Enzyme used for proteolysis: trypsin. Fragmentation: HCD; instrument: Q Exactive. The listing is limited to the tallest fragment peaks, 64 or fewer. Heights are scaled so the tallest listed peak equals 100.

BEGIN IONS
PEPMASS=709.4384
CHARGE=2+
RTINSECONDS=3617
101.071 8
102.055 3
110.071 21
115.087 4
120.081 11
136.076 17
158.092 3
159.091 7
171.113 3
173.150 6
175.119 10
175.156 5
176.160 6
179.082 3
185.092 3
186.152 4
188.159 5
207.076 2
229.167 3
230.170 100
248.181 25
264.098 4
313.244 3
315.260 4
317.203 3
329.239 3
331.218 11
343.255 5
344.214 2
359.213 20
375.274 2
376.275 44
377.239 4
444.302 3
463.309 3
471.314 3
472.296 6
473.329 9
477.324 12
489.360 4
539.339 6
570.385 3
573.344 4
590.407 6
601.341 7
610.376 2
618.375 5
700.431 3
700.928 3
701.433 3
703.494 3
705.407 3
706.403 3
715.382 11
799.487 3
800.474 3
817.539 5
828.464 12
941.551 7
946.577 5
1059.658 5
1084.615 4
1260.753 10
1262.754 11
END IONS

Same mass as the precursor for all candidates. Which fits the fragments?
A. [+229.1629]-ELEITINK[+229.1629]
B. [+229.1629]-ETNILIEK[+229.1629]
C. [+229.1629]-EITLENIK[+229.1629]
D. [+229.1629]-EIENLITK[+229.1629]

Answer D: [+229.1629]-EIENLITK[+229.1629].

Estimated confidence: very strong
Peaks accounted for:
mz,ion
102.06,immonium E
230.17,cleaved tag
331.22,a1+
359.21,b1+
376.28,y1+
444.30,a2+
472.30,b2+
477.32,y2+
573.34,a3+
590.41,y3+
601.34,b3+
700.43,precursor-H2O++
700.93,precursor-NH3++
701.43,precursor-NH3++ iso1
703.49,y4+
715.38,b4+
800.47,a5+
817.54,y5+
828.46,b5+
941.55,b6+
946.58,y6+
1059.66,y7+